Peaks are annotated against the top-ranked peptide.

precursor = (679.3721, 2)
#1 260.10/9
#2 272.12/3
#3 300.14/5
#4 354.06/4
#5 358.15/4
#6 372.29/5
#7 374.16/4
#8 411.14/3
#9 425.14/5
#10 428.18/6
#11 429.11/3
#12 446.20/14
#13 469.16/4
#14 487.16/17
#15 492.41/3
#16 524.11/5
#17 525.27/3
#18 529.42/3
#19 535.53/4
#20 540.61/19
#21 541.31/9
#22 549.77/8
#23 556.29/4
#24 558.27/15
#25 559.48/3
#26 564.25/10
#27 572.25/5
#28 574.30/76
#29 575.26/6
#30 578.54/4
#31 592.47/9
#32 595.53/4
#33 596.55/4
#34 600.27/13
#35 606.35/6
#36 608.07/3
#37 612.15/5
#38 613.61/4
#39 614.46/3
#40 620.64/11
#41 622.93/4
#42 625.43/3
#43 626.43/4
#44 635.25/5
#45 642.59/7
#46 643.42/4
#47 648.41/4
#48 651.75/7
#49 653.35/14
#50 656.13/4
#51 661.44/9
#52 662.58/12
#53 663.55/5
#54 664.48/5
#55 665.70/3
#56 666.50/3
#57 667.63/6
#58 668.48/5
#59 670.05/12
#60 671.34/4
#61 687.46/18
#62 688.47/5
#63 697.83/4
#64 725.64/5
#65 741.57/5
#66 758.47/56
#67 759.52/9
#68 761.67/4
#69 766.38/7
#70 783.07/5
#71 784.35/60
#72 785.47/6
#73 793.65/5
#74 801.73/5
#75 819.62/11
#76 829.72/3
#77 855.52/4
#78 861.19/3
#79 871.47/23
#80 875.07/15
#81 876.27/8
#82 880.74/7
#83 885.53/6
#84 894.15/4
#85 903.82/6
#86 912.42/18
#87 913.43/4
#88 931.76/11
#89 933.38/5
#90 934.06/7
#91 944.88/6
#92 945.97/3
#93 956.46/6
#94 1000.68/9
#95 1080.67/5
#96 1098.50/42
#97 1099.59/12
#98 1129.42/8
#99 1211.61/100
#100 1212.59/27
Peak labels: y_2 (260.10), y_3 (446.20), y_4 (574.30), y_5 (687.46), y_6 (758.47), y_7 (871.47), y_8 (1000.68), b_3 (358.15), b_4 (487.16), b_5 (600.27), b_6 (671.34), b_7 (784.35), b_8 (912.42), b_9 (1098.50), b_9++ (549.77), b_10 (1211.61), y_3-H2O (428.18), b_4-H2O (469.16), b_6-H2O (653.35), b_7-H2O (766.38), a_5 (572.25), y_4 M+1 (575.26), y_5 M+1 (688.47), y_6 M+1 (759.52), b_7 M+1 (785.47), b_8 M+1 (913.43), b_9 M+1 (1099.59), b_10 M+1 (1212.59)
Match: IDEELALKWLQ
Chance of being right: 0.99
Could also be: none
Mods: none
Error: +0.5 ppm
Bond coverage: 8 of 10
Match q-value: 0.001

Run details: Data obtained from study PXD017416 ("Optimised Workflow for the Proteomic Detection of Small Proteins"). Recorded for this sample: organism: Bacillus subtilis; strain: 168 trp+; material: cells; extract: Arg-C digest; method: LTQ Orbitrap Elite, CID. Spectra were acquired by CID fragmentation. Fragment m/z values are accurate only to about 0.5.